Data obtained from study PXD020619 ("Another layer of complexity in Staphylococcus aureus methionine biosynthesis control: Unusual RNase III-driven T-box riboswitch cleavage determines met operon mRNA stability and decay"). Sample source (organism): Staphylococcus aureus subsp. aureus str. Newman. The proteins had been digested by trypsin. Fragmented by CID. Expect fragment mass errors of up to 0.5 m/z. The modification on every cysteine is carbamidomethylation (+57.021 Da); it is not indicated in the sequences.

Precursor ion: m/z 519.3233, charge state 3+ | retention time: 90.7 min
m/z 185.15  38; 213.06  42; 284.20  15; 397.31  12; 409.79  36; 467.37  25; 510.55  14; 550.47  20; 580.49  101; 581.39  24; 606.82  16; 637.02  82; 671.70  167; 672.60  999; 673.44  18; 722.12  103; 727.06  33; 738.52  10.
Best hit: IVAILLDTK[+8.0142]GPEIR[+10.0083]
Probability correct: 99%
Modified residues: a heavy SILAC label on K9 and a heavy SILAC label on R14
Chemical formula: C58[13C]12H124N12[15N]6O20
Calculated monoisotopic mass: 1554.9464 Da
Explained intensity: 83%
Cleavages seen: 7 of 13
From protein: Pyruvate kinase (pyk, Q99TG5)
Species: Staphylococcus aureus
Neutral mass: 1554.948 Da
Fragment matches:
m/z 185.15  38 [unknown]; 213.06  42 [b2+]; 284.20  15 [b3+]; 397.31  12 [b4+]; 409.79  36 [y7++]; 467.37  25 [y8++]; 510.55  14 [unknown]; 550.47  20 [unknown]; 580.49  101 [y10++]; 581.39  24 [y5+]; 606.82  16 [unknown]; 637.02  82 [y11++]; 671.70  167 [unknown]; 672.60  999 [y12++]; 673.44  18 [unknown]; 722.12  103 [y13++]; 727.06  33 [unknown]; 738.52  10 [b7+].